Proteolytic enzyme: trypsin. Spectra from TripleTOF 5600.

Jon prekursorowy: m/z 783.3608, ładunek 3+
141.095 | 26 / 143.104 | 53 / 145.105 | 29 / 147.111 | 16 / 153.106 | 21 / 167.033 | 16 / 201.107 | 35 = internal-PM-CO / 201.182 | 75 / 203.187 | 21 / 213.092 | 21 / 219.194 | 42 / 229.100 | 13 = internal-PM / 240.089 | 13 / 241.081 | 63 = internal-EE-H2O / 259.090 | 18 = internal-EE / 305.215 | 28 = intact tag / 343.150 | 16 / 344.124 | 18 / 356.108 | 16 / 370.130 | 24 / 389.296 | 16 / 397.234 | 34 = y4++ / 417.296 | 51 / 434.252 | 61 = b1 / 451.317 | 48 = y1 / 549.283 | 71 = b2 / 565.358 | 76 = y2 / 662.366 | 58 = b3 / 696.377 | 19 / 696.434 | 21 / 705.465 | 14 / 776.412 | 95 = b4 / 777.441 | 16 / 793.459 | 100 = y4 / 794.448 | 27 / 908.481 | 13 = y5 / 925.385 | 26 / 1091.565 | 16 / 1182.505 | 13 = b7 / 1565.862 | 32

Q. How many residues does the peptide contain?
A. It contains 14 residues.

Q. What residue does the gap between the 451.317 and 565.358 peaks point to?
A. Gap 114.041: asparagine (N), residue mass 114.043.

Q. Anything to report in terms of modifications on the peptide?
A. Yes. To be listed: an iTRAQ 8-plex tag on the N-terminus, methylthio (MMTS) blocking on C5 and an iTRAQ 8-plex tag on K14.

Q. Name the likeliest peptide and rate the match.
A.
#1 (+304.21)-EDLNC(+45.99)QEEEDPMNK(+304.21) [secure]

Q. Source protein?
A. Eukaryotic translation initiation factor 3 subunit G (EIF3G, O75821), residues 135 to 148.

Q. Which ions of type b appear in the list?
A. b1, b2, b3, b4 and b7.

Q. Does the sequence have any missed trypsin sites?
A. No, none.

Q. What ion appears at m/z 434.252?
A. That's b1 at m/z 434.252, in other words the first residue (E), charge 1+.